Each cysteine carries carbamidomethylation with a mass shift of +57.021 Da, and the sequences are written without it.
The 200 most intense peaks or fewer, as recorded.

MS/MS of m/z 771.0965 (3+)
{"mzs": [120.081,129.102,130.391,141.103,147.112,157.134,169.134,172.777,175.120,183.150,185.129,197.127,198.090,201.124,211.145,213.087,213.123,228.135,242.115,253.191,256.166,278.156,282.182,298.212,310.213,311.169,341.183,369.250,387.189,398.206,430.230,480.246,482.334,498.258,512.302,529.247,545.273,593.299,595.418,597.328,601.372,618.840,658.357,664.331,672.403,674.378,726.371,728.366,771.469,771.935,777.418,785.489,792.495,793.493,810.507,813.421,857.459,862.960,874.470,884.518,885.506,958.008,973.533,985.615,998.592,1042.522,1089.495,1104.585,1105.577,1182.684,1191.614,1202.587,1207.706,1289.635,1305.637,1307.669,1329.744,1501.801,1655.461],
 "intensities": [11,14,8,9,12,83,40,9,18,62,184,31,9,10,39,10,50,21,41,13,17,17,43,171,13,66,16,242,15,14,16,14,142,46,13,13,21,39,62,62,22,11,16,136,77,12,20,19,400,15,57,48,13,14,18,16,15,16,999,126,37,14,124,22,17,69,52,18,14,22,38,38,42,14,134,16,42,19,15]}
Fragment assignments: 147.112 [y1+ +K] | 278.156 [y2+ +M] | 593.299 [y5+ +SEV] | 664.331 [y6+ +A] | 777.418 [y7+ +I] | 874.470 [y8+ +P] | 973.533 [y9+ +V] | 1104.585 [y10+ +M] | 1191.614 [y11+ +S] | 1305.637 [y12+ +N] | 185.129 [b2+ +AI] | 298.212 [b3+ +I] | 369.250 [b4+ +A] | 482.334 [b5+ +I] | 595.418 [b6+ +I] | 810.507 [b8+ +TN] | 1207.706 [b12+] | 129.102 [y1-H2O+] | 792.495 [b8-H2O+] | 793.493 [b8-NH3+] | 157.134 [a2+] | 169.134 [internal PV-CO] | 183.150 [internal PI-CO] | 197.127 [internal PV] | 211.145 [internal PI] | 282.182 [internal PIA] | 310.213 [internal VPI] | 311.169 [internal NPV] | 387.189 [internal ASEV] | 398.206 [internal PVNS] | 498.258 [internal PIASE] | 529.247 [internal PVNSM] | 597.328 [internal PIASEV]
Sequence: AIIAIITNPVNSMVPIASEVMK, 0.99
Chemical formula: C103H179N25O30S2; Theoretical neutral mass: 2310.2691 Da; Share of listed intensity explained: 67%; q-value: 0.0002; Protein match: Malate dehydrogenase (LOC113495992, A0A7E5VRR1); Protein positions: 140-161; Species: Trichoplusia ni; Observed mass: 2310.268 Da

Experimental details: Organisms in this study: Spodoptera frugiperda and Trichoplusia ni. Experimental condition: strain: High Five; material: cells; extract: tryptic peptides, high pH reversed-phase prefractionated; method: MaxQuant Andromeda peak list, HCD FTMS. For digestion, trypsin was used. Note that fragments of known charge are reported as if singly charged.